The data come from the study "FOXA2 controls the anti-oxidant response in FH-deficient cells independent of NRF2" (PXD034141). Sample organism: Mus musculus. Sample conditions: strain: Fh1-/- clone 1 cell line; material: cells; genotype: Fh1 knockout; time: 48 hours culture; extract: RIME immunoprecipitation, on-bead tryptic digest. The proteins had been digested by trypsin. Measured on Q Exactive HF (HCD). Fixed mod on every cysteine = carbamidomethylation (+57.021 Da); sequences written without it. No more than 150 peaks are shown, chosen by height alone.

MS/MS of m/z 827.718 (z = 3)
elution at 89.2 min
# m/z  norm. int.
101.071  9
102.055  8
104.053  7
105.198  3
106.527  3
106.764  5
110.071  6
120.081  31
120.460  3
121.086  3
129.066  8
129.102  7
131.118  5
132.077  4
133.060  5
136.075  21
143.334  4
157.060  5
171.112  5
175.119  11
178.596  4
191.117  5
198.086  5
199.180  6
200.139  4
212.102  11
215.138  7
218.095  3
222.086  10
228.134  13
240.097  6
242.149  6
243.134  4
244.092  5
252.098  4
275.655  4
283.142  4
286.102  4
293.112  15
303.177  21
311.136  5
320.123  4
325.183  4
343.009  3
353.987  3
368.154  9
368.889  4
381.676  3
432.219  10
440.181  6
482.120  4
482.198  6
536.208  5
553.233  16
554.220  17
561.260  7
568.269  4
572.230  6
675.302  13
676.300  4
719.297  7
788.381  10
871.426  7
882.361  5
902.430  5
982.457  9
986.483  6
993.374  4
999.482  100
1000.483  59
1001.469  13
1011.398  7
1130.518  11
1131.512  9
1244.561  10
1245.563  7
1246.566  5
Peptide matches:
1) [+42.0106]-DQQSAFYEILNMPNLNEEQR (85%)
2) another sequence or form (15%)
Modified residues: acetylation on the N-terminus
Bonds covered: 15 of 19
Taxon: Staphylococcus aureus
Observed mass: 2480.132 Da
Peaks accounted for: y1 at 175.12 | y2 at 303.18 | y3 at 432.22 | y4 at 561.26 | y5 at 675.30 | y6 at 788.38 | y7 at 902.43 | y8 at 999.48 | y9 at 1130.52 | y10 at 1244.56 | b2 at 286.10 | b5 at 572.23 | b6 at 719.30 | b7 at 882.36 | b8 at 1011.40 | y8-NH3 at 982.46 | b5-H2O at 554.22 | int LN-CO at 200.14 | int PN at 212.10 | int EI-CO at 215.14 | int LN at 228.13 | int EI at 243.13 | int NE at 244.09 | int FY-CO at 283.14 | int YE at 293.11 | int FY at 311.14 | int PNL at 325.18 | int FYE at 440.18 | int PNLNE at 568.27 | immonium Q at 101.07 | immonium E at 102.06 | immonium M at 104.05 | immonium F at 120.08 | immonium Y at 136.08 | immonium F isotope at 121.09 | y5 isotope at 676.30 | y8 isotope at 1000.48 | y9 isotope at 1131.51 | y10 isotope at 1245.56 | y10 2nd isotope at 1246.57